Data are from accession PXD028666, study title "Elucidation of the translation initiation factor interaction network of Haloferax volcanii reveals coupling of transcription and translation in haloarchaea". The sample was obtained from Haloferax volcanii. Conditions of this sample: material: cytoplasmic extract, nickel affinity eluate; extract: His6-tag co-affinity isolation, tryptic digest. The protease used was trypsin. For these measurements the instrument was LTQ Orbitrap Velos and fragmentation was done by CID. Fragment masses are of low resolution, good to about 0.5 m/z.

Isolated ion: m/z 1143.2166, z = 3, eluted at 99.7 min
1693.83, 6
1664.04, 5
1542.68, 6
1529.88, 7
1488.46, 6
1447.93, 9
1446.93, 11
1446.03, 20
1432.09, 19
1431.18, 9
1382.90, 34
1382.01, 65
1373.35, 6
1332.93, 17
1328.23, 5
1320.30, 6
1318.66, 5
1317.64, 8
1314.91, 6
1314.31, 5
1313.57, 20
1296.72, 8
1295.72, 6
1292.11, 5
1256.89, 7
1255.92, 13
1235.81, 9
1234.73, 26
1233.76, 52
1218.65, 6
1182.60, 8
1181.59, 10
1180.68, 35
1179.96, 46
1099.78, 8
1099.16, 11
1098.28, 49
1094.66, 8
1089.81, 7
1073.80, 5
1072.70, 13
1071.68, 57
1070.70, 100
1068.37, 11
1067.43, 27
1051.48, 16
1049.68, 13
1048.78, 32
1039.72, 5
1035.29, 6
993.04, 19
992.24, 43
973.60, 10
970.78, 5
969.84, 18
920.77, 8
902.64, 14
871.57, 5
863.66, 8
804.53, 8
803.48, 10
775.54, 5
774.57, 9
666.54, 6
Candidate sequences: {"AGEPVLVHDFDDREGETDLVYPAGAVGSADVAR": 0.99}
Modifications: none
Molecular formula: C148H227N41O53
Calculated mass: 3426.6328 Da
Precursor error: -1.4 ppm
Cleavages seen: 13 of 32
Protein's organism: Haloferax volcanii
Measured neutral mass: 3426.628 Da
Fragment matches:
b(7): 666.54
y(8): 774.57
b(8): 803.48
y(10): 902.64
y(11): 973.60
b(18)++: 992.24
b(19)-H2O++: 1039.72
b(19)++: 1048.78
y(21)++: 1067.43
y(12): 1070.70
y(12) iso1: 1071.68
b(20)++: 1098.28
b(21)++: 1179.96
b(11): 1180.68
b(11) iso1: 1181.59
y(13): 1233.76
y(13) iso1: 1234.73
y(24)++: 1255.92
b(12): 1295.72
y(25)++: 1313.57
y(14): 1332.93
y(26)++: 1382.01
y(27)++: 1431.18
y(15): 1446.03
y(15) iso1: 1446.93